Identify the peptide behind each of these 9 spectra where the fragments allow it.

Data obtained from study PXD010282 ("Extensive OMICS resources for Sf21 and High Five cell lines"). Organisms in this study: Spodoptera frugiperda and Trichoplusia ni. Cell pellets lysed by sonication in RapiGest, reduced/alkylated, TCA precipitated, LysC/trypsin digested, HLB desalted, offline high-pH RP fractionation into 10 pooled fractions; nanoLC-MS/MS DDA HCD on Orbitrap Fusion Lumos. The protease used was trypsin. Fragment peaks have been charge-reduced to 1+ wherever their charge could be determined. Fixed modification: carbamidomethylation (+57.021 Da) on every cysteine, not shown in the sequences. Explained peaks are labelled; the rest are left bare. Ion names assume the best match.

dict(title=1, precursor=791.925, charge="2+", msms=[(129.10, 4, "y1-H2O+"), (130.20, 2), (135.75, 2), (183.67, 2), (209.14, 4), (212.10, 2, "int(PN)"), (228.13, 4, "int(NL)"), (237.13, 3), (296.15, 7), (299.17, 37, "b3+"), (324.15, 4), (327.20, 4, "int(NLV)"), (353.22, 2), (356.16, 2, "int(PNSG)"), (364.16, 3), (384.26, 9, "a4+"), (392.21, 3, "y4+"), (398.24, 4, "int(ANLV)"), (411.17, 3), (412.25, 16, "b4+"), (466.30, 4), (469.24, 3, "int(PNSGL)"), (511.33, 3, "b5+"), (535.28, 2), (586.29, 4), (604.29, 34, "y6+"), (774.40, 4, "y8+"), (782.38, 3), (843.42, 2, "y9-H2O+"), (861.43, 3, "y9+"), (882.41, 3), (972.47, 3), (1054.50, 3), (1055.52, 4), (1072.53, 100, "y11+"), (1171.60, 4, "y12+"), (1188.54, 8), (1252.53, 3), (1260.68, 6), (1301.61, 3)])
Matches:
1. LANLVPNSGLPDSASK (confidence 90%)

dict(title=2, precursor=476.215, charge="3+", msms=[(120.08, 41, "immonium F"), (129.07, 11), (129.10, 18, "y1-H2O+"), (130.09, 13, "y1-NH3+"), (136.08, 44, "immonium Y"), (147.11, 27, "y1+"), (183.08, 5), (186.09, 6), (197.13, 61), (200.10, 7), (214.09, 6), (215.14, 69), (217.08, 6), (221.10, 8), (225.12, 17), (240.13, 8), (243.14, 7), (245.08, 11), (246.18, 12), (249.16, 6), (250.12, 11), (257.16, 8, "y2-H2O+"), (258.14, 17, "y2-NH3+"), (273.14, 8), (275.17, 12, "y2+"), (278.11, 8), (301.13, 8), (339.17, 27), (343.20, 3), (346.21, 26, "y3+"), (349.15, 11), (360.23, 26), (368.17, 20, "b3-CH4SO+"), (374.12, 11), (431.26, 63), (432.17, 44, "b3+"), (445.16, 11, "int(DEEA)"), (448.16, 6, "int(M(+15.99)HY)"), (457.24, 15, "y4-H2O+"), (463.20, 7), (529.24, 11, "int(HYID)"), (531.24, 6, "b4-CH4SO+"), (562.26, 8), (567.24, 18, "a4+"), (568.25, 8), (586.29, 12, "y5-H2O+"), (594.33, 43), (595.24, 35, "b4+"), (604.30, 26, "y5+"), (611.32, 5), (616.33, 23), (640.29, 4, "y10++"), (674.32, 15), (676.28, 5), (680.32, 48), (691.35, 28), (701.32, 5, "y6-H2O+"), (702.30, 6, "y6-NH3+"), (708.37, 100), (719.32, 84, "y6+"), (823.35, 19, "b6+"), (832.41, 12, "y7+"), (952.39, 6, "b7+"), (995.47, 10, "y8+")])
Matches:
1. FM(+15.99)HYIDEEAQK (confidence 99%)

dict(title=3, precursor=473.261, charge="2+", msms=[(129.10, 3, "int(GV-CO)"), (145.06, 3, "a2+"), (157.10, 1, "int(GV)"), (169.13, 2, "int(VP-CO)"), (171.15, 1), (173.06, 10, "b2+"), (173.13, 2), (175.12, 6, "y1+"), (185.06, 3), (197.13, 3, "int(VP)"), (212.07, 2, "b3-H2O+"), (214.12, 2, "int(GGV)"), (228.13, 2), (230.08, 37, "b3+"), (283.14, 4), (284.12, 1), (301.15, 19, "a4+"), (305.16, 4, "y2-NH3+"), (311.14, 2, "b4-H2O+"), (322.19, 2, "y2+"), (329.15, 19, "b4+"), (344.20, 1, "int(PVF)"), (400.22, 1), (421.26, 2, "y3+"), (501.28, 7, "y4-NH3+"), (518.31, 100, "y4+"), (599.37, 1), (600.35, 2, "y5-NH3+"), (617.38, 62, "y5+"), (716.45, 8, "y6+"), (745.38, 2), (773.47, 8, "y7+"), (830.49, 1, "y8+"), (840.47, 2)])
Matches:
1. DGGVVPVFR (confidence 99%)

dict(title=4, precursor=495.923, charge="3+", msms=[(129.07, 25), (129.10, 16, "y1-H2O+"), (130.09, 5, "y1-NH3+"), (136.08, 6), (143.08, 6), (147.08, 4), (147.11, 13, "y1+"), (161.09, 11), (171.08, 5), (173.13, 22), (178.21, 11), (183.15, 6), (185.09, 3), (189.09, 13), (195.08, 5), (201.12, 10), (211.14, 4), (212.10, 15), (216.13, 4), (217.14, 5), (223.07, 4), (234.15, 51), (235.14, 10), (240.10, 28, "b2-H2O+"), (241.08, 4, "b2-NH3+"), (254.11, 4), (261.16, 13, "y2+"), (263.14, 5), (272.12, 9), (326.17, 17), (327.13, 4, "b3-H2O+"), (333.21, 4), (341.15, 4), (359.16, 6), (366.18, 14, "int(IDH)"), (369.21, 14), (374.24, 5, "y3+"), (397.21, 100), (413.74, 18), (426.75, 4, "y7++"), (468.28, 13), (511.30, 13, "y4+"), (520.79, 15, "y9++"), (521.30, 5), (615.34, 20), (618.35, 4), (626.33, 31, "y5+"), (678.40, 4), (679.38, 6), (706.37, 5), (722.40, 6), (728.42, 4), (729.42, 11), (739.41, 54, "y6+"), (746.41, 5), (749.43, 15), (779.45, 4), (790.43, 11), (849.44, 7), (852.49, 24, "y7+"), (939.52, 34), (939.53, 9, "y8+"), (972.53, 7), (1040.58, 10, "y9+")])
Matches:
1. EQSTTSIIDHINK (confidence 99%)

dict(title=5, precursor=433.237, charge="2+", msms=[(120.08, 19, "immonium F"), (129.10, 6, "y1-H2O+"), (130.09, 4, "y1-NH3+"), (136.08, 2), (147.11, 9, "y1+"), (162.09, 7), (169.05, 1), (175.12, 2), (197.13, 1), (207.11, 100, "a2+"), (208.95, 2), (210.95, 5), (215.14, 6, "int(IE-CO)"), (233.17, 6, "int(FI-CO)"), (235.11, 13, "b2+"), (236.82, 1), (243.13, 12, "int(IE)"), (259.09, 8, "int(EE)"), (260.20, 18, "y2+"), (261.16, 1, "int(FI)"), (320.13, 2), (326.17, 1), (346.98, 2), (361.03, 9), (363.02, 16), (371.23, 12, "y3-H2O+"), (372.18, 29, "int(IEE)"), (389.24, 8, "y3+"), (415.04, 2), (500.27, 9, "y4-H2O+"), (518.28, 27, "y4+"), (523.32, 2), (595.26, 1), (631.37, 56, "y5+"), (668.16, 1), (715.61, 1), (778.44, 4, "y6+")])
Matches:
1. SFIEEIK (confidence 50%)
2. SFLEELK (confidence 50%)
Mass alone cannot separate the I and L versions.

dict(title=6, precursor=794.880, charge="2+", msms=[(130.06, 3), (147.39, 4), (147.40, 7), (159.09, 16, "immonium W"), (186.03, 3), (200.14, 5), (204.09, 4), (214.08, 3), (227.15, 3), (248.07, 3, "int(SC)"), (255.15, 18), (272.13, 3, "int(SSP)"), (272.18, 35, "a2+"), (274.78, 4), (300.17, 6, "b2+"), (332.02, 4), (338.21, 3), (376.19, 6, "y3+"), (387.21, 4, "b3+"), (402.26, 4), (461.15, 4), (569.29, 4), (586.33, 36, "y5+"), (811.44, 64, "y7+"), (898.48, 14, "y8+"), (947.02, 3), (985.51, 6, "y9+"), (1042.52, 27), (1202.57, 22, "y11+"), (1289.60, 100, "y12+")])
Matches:
1. WLSCGSSPQPLSNR (confidence 99%)

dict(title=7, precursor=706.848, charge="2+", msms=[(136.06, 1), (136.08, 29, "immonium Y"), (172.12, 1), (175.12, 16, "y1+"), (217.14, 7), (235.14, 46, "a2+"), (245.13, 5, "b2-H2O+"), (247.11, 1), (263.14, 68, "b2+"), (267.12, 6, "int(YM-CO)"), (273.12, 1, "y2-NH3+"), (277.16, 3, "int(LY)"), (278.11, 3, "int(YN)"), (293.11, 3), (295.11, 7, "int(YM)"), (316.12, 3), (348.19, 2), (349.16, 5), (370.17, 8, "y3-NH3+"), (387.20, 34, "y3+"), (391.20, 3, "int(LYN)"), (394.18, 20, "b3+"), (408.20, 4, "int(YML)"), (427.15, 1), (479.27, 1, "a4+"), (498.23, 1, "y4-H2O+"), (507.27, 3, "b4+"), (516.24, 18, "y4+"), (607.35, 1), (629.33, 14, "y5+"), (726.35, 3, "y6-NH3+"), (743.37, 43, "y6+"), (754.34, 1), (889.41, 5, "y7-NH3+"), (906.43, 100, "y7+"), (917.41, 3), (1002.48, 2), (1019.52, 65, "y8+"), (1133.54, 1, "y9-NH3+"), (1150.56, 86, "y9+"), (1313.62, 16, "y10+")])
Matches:
1. VYMLYNLEPDR (confidence 99%)

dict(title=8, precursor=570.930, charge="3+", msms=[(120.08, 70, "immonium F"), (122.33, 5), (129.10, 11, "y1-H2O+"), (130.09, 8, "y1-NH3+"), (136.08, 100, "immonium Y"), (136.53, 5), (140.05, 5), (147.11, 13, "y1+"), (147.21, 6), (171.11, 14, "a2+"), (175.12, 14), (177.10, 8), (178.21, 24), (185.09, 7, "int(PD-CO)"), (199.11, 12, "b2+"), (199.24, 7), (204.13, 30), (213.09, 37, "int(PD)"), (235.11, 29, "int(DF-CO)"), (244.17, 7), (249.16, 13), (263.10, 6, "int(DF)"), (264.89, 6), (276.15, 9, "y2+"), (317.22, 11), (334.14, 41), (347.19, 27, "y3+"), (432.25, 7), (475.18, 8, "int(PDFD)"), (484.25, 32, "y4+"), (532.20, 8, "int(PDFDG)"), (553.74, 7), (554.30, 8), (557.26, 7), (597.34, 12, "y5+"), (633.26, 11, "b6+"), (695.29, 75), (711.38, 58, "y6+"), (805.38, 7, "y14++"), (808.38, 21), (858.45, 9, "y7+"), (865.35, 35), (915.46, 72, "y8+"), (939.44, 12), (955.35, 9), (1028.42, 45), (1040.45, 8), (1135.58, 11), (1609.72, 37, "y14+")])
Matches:
1. TPDFDGYGFNLHAEK (confidence 99%)

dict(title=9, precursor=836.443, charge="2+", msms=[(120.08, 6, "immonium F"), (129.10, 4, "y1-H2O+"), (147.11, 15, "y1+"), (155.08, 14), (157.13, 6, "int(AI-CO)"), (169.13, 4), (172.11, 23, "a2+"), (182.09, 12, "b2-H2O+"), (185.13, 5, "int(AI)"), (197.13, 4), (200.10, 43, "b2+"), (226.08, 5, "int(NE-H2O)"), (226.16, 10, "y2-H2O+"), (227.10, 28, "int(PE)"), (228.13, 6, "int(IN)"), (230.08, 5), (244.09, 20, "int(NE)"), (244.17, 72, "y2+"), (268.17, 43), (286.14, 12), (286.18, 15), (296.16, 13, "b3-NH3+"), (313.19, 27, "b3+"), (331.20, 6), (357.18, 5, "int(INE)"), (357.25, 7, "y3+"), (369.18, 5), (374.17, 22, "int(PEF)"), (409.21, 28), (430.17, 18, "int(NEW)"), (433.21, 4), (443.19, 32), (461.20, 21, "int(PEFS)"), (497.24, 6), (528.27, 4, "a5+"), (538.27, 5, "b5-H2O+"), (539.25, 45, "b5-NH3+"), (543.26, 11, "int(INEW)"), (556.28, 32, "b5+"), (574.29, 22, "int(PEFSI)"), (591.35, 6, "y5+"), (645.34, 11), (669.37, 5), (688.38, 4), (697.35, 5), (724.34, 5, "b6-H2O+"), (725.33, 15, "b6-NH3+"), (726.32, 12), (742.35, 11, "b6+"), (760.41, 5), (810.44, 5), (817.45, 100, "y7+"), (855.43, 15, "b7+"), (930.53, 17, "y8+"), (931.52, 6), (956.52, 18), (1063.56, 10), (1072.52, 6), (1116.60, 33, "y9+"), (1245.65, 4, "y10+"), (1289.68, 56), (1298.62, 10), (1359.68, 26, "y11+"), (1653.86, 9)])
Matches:
1. QAINEWLPEFSIPK (confidence 99%)